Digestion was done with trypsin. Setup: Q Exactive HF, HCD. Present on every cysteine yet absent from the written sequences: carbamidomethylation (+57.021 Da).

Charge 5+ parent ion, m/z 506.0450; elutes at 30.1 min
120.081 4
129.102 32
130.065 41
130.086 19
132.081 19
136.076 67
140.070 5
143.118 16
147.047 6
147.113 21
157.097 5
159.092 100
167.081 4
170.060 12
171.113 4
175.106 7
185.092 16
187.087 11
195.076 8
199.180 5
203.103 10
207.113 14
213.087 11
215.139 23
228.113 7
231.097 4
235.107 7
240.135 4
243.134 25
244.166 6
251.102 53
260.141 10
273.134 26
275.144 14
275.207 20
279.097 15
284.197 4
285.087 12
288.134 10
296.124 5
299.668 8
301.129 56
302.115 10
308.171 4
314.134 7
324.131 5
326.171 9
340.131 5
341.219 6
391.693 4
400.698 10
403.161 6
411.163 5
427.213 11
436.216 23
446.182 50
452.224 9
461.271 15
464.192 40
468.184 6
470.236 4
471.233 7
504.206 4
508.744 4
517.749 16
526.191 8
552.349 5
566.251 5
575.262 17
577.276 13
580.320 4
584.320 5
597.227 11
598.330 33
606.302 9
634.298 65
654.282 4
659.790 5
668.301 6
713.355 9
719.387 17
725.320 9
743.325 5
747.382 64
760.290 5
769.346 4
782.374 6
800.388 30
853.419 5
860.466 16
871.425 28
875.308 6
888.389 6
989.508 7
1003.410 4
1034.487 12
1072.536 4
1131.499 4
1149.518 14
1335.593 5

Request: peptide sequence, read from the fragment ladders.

Precursor m/z 506.0450, charge 5+, neutral mass 2525.189 Da.

The y ladder begins at 19.018 (water plus a proton) and is read from the C-terminus:
y1 147.113: +128.095 = K
y2 275.207: +128.094 = K
y(n) 461.271: +186.064 = a gap consistent with W, or A + D, or E + G
y(n) 598.330: +137.059 = H
y(n) 713.355: +115.025 = D
y(n) 800.388: +87.033 = S
y(n) 871.425: +71.037 = A
y(n) 1034.487: +163.062 = Y
y(n) 1149.518: +115.031 = D
y(n) 1335.593: +186.075 = W
What is left from the last y ion to MH+: 1190.60 = a stretch of undetermined residues

b ladder from the N-terminus, baseline proton = 1.007:
b2 301.129: +300.122 = a gap consistent with H + Y, or N + W
b3 464.192: +163.063 = Y
b4 577.276: +113.084 = L/I
b5 634.298: +57.022 = G
b6 747.382: +113.084 = L/I
b7 860.466: +113.084 = L/I
b8 989.508: +129.042 = E

b 989.508 plus y 1335.593 differs from the neutral mass plus two protons by 202.10 = tentatively T + T

Combined: {300.122}YLGLLE{202.10}WDYASDH{186.064}KK. These steps give only the mass of each gap. Each L may be isoleucine.

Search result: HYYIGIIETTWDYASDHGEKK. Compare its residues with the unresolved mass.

300.122 = HY (calculated 300.122)
202.10 = TT (calculated 202.095)
186.064 = GE (calculated 186.064)
Peptide mass: 2525.186 Da (calculated).

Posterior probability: 99%
Interpreted peaks:
y1-H2O 129.102
y1-NH3 130.086
immonium Y 136.076
int IG-CO 143.118
y1 147.113
immonium W 159.092
int IG 171.113
int TT-CO 175.106
int TT-H2O 185.092
int TT 203.103
int YA-CO 207.113
int ET-H2O 213.087
int IE-CO 215.139
int ET 231.097
int YA 235.107
int IE 243.134
int DY-CO 251.102
int TW-CO 260.141
a2 273.134
y2 275.207
int DY 279.097
int IGI 284.197
int TW 288.134
y5²⁺ 299.668
b2 301.129
int WD 302.115
int HGE 324.131
y7-H2O²⁺ 391.693
y7²⁺ 400.698
int TWD 403.161
int ASDH 411.163
y8-H2O²⁺ 427.213
y8²⁺ 436.216
b3-H2O 446.182
int HGEK 452.224
y4 461.271
b3 464.192
int TTWD 504.206
y9-H2O²⁺ 508.744
y9²⁺ 517.749
y10-H2O²⁺ 566.251
y10²⁺ 575.262
b4 577.276
y5-H2O 580.320
y5 598.330
a5 606.302
b5 634.298
y11-NH3²⁺ 659.790
y11²⁺ 668.301
y6 713.355
a6 719.387
b6 747.382
y13²⁺ 769.346
y7-H2O 782.374
y7 800.388
y8-H2O 853.419
b7 860.466
y8 871.425
b8 989.508
y9 1034.487
b9-H2O 1072.536
y10-H2O 1131.499
y10 1149.518
y11 1335.593